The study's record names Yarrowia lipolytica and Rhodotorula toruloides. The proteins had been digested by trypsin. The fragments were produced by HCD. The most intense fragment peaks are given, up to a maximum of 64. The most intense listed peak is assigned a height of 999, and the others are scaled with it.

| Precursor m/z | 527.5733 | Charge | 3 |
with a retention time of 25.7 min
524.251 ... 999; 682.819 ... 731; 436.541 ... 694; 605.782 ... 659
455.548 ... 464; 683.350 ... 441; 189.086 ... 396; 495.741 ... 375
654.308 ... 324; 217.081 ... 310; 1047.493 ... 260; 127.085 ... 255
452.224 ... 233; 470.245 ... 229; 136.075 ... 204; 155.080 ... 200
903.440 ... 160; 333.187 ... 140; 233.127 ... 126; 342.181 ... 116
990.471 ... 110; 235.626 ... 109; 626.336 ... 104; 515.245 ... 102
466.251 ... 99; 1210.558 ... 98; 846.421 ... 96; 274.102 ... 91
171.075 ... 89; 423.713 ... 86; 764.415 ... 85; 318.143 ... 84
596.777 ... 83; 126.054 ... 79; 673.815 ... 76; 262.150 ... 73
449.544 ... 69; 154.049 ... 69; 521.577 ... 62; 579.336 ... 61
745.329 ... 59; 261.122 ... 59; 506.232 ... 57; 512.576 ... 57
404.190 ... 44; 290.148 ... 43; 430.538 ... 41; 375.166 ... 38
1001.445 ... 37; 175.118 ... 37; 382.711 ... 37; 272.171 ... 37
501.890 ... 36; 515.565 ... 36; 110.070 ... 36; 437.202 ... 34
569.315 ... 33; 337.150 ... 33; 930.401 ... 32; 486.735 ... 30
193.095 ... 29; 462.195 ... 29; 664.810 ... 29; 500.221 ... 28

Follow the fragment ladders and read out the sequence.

Neutral precursor mass: 1579.698 Da, from m/z 527.5733 at charge 3+.

y ladder as read from the C-terminus, with water plus a proton (19.018) as the base:
y1 175.118: +156.100 = R
y2 262.150: +87.032 = S
y3 333.187: +71.037 = A
y4 470.245: +137.058 = H
y5 569.315: +99.070 = V
y6 626.336: +57.021 = G
y7 683.350: +57.014 = G
y8 846.421: +163.071 = Y
y9 903.440: +57.019 = G
y10 990.471: +87.031 = S
y11 1047.493: +57.022 = G
y12 1210.558: +163.065 = Y
From the last y ion to the whole peptide (MH+): 370.15 = a stretch that the mass alone does not identify

Series: b; read from: N-terminus; start: a proton (1.007):
b2 217.081: +216.074 = perhaps D + T, or E + S (order unknown)
b3 274.102: +57.021 = G

Given the precursor mass, the b ion at 274.102 and the y ion at 1210.558 break bonds that are 97.05 apart: P

What the steps support is {216.074}GPYGSGYGGVHASR; they leave the rest open.

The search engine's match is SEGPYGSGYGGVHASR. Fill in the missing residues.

- SE: calculated 216.075, observed 216.074
Peptide mass: 1579.702 Da (calculated).

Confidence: 99%
Assigned peaks: 110.070 [imm. H]; 127.085 [internal GP-28]; 136.075 [imm. Y]; 155.080 [internal GP]; 175.118 [y1]; 189.086 [a2]; 217.081 [b2]; 233.127 [internal PY-28]; 235.626 [y4(2+)]; 261.122 [internal PY]; 262.150 [y2]; 274.102 [b3]; 318.143 [internal GPY]; 333.187 [y3]; 342.181 [y7(2+)]; 375.166 [internal GPYG]; 423.713 [y8(2+)]; 436.541 [y13(3+)]; 452.224 [y9(2+)]; 455.548 [y14(3+)]; 462.195 [internal PYGSG]; 470.245 [y4]; 486.735 [y10-18(2+)]; 495.741 [y10(2+)]; 515.245 [y11-18(2+)]; 524.251 [y11(2+)]; 569.315 [y5]; 596.777 [y12-18(2+)]; 605.782 [y12(2+)]; 626.336 [y6]; 654.308 [y13(2+)]; 673.815 [y14-18(2+)]; 682.819 [y14(2+)]; 683.350 [y7]; 846.421 [y8]; 903.440 [y9]; 990.471 [y10]; 1047.493 [y11]; 1210.558 [y12]